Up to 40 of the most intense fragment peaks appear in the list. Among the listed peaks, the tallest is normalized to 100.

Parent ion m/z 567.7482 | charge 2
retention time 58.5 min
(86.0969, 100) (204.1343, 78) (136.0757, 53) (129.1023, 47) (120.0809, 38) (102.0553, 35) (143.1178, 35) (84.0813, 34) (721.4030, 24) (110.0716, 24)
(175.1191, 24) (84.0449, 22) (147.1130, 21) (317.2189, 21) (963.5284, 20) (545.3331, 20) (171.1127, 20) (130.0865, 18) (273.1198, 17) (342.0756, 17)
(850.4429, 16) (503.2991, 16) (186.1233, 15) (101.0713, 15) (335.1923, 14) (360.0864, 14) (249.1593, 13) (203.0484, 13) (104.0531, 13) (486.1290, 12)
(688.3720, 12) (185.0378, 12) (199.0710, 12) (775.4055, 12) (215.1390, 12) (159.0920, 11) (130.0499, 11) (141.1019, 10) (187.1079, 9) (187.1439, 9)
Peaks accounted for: imm E-H2O 84.0449, imm K-NH3 84.0813, imm L/I 86.0969, imm Q 101.0713, imm E 102.0553, y1-H2O 129.1023, y1-NH3 130.0865, y1 147.1130, imm W 159.0920, y2-H2O 186.1233, y2-NH3 187.1079, a2 203.0484, y2 204.1343, internal-SGQ 273.1198, y3 317.2189, b3-H2O 342.0756, b3 360.0864, b5-H2O 486.1290, y4 503.2991, y6 688.3720, y7 775.4055
Possible peptides:
  C[Pyro-carbamidomethyl]SESGQWIGK (70%)
Measured neutral mass: 1133.482 Da

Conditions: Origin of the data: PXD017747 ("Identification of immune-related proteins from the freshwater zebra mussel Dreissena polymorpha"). Organism: Dreissena polymorpha. Proteins were proteolysed with trypsin. The instrument in this experiment was Q Exactive HF.